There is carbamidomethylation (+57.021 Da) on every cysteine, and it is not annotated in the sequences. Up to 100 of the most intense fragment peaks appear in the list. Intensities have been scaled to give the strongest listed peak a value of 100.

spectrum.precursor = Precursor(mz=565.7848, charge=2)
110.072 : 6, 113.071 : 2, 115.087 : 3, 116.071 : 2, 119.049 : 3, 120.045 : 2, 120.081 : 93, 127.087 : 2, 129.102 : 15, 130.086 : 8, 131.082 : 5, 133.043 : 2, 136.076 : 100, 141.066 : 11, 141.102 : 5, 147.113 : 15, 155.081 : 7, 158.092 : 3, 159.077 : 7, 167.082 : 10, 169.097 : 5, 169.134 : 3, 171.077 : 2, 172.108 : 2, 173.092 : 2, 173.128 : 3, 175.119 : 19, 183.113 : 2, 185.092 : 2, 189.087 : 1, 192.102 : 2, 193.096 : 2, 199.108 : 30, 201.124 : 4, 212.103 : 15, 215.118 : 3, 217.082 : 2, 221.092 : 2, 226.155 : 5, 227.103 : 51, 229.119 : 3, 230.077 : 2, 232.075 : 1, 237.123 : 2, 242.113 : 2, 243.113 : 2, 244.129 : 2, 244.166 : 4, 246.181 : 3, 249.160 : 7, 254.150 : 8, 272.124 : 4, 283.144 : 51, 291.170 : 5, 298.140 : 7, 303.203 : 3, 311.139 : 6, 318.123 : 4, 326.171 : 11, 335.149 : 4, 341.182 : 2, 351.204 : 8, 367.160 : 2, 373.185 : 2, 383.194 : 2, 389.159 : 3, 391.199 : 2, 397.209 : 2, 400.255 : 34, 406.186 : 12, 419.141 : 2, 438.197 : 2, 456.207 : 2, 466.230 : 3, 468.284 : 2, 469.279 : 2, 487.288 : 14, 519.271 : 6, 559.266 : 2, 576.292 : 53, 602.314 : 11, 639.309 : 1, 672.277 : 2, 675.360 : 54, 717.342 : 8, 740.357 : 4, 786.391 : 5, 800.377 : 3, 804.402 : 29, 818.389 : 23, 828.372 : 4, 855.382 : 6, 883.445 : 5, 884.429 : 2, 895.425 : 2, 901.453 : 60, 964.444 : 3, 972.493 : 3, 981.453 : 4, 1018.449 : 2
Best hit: ASAPEVGLACR (confidence 99%)
PTMs: only the fixed ones; Molecular formula: C46H79N15O16S; Theoretical neutral mass: 1129.5550 Da; Bond coverage: 9 of 10; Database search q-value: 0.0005; Organism: Spodoptera frugiperda
What each peak is: a2 = 131.082 | imm C(cam) = 133.043 | b2-H2O = 141.066 | y1-NH3 = 158.092 | b2 = 159.077 | y1 = 175.119 | b3-H2O = 212.103 | internal APE = 298.140 | y2-NH3 = 318.123 | internal PEV = 326.171 | y2 = 335.149 | internal PEVG = 383.194 | y3-NH3 = 389.159 | internal APEV = 397.209 | y3 = 406.186 | b5-H2O = 438.197 | b5 = 456.207 | y4 = 519.271 | y5-NH3 = 559.266 | y5 = 576.292 | y6 = 675.360 | y7-H2O = 786.391 | y7 = 804.402 | y8-H2O = 883.445 | y8-NH3 = 884.429 | y8 = 901.453 | y9 = 972.493

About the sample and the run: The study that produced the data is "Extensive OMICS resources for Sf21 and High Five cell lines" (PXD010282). The study covers Spodoptera frugiperda and Trichoplusia ni. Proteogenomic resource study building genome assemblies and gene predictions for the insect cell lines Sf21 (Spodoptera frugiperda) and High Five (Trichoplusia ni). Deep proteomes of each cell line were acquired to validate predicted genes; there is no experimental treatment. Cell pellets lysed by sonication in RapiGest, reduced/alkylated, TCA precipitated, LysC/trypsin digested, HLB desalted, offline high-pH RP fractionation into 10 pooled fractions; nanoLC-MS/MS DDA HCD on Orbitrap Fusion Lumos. Recorded for this sample: strain: Sf21; material: cells; extract: tryptic peptides, high pH reversed-phase prefractionated; method: MaxQuant Andromeda peak list, HCD FTMS. Proteolysis: trypsin. Multiply charged fragments may be listed at their singly charged m/z, since the data were charge-deconvoluted.